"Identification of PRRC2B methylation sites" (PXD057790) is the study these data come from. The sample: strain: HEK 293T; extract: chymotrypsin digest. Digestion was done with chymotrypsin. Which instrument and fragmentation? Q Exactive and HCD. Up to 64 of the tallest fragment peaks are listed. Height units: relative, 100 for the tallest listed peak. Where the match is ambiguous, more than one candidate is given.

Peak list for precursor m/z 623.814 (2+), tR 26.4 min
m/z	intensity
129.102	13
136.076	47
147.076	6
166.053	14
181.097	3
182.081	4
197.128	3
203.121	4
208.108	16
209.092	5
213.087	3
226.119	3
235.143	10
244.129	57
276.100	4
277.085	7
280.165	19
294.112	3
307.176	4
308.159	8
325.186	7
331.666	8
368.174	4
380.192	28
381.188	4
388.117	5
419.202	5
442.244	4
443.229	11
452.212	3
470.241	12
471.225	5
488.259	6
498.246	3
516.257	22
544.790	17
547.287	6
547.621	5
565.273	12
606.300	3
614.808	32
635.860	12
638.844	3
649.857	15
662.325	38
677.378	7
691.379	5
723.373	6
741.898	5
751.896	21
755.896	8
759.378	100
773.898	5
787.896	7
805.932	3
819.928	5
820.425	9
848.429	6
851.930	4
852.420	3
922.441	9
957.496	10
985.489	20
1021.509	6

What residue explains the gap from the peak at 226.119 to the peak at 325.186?
Measured gap 99.067 versus residue mass 99.068: a match to valine (V).

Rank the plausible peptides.
QPVYPPPSHPQ
How sure: 0.99

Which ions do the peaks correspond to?
imm Y (136.076) | y1 (147.076) | internal PV (197.128) | b2-H2O (208.108) | b2-NH3 (209.092) | b2 (226.119) | y2 (244.129) | b3-H2O (307.176) | b3-NH3 (308.159) | b3 (325.186) | y6 2+ (331.666) | y7 2+ (380.192) | y3 (381.188) | internal PPSH (419.202) | b4-H2O (470.241) | b4-NH3 (471.225) | internal PPPSH (516.257) | y5 (565.273) | parent-H2O 2+ (614.808) | y6 (662.325) | y7 (759.378) | b8-H2O (848.429) | y8 (922.441) | b9-H2O (985.489) | y9 (1021.509)

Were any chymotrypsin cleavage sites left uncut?
No, none.